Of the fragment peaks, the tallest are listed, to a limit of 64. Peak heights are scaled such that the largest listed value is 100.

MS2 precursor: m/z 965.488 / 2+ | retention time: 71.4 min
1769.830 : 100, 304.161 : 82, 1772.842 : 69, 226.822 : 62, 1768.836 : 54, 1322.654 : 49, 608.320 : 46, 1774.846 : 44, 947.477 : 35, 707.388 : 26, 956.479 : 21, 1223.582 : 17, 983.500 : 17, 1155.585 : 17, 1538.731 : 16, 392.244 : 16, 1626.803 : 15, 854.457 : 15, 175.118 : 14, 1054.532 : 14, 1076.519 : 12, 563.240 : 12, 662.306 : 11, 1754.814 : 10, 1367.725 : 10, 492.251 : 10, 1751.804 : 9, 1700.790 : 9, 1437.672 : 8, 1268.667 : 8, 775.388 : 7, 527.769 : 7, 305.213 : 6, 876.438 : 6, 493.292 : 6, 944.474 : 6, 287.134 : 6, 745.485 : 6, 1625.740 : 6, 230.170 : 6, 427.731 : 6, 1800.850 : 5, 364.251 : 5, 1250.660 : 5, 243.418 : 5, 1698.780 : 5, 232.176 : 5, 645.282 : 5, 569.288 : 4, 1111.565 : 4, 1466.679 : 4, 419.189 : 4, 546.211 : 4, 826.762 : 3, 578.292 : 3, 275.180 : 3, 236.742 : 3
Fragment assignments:
y1 +R: 175.12
y2 +E: 304.16
y3 +D: 419.19
y5 +GS: 563.24
y6 +V: 662.31
y7 +L: 775.39
y8 +T: 876.44
y9 +A: 947.48
y10 +E: 1076.52
y11 +F: 1223.58
y12 +V: 1322.65
y13 +D: 1437.67
y14 +T: 1538.73
b1 +[TMTpro]-S: 392.24
b2 +T: 493.29
b3 +D: 608.32
b4 +V: 707.39
b5 +F: 854.46
b6 +E: 983.50
b7 +A: 1054.53
b8 +T: 1155.59
b9 +L: 1268.67
b10 +V: 1367.73
b13 +GSD: 1626.80
y2-NH3: 287.13
y5-NH3: 546.21
y6-NH3: 645.28
b9-H2O: 1250.66
a1: 364.25
precursor-H2O^2: 956.48
cleaved tag: 305.21
Sequences that fit:
  [TMTpro]-STDVFEATLVGSDER [high]
Calculated mass: 1928.9652 Da
Explained intensity: 53%
Bond coverage: 13 of 14
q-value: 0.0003
Order not shown by the fragments: G11-S12

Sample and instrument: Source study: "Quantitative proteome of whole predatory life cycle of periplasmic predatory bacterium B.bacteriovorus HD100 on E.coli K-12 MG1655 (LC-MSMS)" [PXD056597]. Sampled organism(s): Bdellovibrio bacteriovorus HD100. Sample conditions: strain: HD100 and K-12 MG1655; material: cell pellet; genotype: wild type; medium: Ca/HEPES buffer. Proteins were cut into peptides with trypsin. Acquisition was done on Orbitrap Fusion Lumos.